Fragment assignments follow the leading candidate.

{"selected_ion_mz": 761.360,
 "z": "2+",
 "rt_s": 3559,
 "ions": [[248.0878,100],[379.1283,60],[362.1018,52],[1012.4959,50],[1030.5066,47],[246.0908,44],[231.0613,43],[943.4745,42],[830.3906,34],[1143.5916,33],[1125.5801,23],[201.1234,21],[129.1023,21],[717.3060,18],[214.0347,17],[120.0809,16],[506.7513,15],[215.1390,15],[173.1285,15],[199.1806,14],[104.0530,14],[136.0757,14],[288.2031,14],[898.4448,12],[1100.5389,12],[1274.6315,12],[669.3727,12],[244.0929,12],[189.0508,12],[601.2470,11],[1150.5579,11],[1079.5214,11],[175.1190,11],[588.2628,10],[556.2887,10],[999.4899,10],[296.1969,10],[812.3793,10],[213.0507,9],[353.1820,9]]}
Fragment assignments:
| m/z | ion |
|---|---|
| 248.09 | y2 |
| 379.13 | y3 |
| 588.26 | b5 |
| 717.31 | b6 |
| 830.39 | b7 |
| 943.47 | b8 |
| 1030.51 | b9 |
| 1143.59 | b10 |
| 1274.63 | b11 |
| 231.06 | y2-17 |
| 362.10 | y3-17 |
| 812.38 | b7-18 |
| 1012.50 | b9-18 |
| 506.75 | b9-18(2+) |
| 1125.58 | b10-18 |
| 173.13 | internal LS-28 |
| 201.12 | internal LS |
| 244.09 | internal NE |
| 246.09 | internal MN |
| 104.05 | imm. M |
Assignment: TKDNEELLSIMND (0.99)
Monoisotopic mass: 1520.7028 Da
Share of listed intensity explained: 72%
Measured neutral mass: 1520.705 Da
Stretches of unproven order: T1-E5, N12-D13
Likely also present: LINKEDNLELTTNDIYFAR, 3+, precursor 761.40. Ions: y1 175.12, y4 556.29, y5 669.37, y7 898.44, y8 999.49, y9 1100.54

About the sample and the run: Species listed for the study: Sulfurospirillum multivorans and Sulfurospirillum cavolei NBRC 109482. Sample conditions: material: cells; extract: crude extract, short SDS gel cleanup. The enzyme used for digestion was trypsin. Instrument and fragmentation method: Orbitrap Fusion, HCD.